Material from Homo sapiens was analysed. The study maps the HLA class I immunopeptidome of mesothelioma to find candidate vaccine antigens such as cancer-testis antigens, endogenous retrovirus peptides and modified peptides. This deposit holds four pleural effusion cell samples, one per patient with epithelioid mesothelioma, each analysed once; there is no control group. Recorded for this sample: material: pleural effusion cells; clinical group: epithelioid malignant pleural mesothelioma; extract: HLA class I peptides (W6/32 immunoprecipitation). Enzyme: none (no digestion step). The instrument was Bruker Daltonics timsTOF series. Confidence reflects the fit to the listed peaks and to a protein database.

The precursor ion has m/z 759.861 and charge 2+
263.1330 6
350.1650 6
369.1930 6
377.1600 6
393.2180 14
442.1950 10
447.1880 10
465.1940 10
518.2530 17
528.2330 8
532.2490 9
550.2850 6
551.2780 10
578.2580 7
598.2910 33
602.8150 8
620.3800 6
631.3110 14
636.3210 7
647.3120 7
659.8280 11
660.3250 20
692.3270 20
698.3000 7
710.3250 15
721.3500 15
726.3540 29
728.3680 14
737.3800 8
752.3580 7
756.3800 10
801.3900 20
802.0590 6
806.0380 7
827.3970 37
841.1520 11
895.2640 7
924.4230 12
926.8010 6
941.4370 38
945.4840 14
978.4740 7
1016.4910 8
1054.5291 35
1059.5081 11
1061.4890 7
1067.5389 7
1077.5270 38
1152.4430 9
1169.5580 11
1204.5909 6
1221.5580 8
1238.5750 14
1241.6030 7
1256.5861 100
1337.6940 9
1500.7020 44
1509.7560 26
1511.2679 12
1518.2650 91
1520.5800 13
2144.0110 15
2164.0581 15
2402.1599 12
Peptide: VYSDLNTQRPYY (prob. 0.99)
Formula: C69H99N17O22; Protein: TYRO protein tyrosine kinase-binding protein (TYROBP, O43914); Taxon: Homo sapiens; Residues whose order the peaks leave open: P10-Y12
Fragment annotation:
263.1330 6 b2
350.1650 6 b3
369.1930 6 ?
377.1600 6 ?
393.2180 14 ?
442.1950 10 y3
447.1880 10 b4-H2O
465.1940 10 b4
518.2530 17 ?
528.2330 8 ?
532.2490 9 ?
550.2850 6 ?
551.2780 10 ?
578.2580 7 ?
598.2910 33 y4
602.8150 8 ?
620.3800 6 ?
631.3110 14 ?
636.3210 7 ?
647.3120 7 ?
659.8280 11 ?
660.3250 20 b11-H2O^2
692.3270 20 b6
698.3000 7 ?
710.3250 15 y11^2
721.3500 15 ?
726.3540 29 y5
728.3680 14 ?
737.3800 8 ?
752.3580 7 ?
756.3800 10 ?
801.3900 20 ?
802.0590 6 ?
806.0380 7 ?
827.3970 37 y6
841.1520 11 ?
895.2640 7 ?
924.4230 12 y7-NH3
926.8010 6 ?
941.4370 38 y7
945.4840 14 ?
978.4740 7 ?
1016.4910 8 ?
1054.5291 35 y8
1059.5081 11 b9-H2O
1061.4890 7 ?
1067.5389 7 ?
1077.5270 38 b9
1152.4430 9 ?
1169.5580 11 y9
1204.5909 6 ?
1221.5580 8 ?
1238.5750 14 y10-H2O
1241.6030 7 ?
1256.5861 100 y10
1337.6940 9 ?
1500.7020 44 ?
1509.7560 26 ?
1511.2679 12 ?
1518.2650 91 ?
1520.5800 13 ?
2144.0110 15 ?
2164.0581 15 ?
2402.1599 12 ?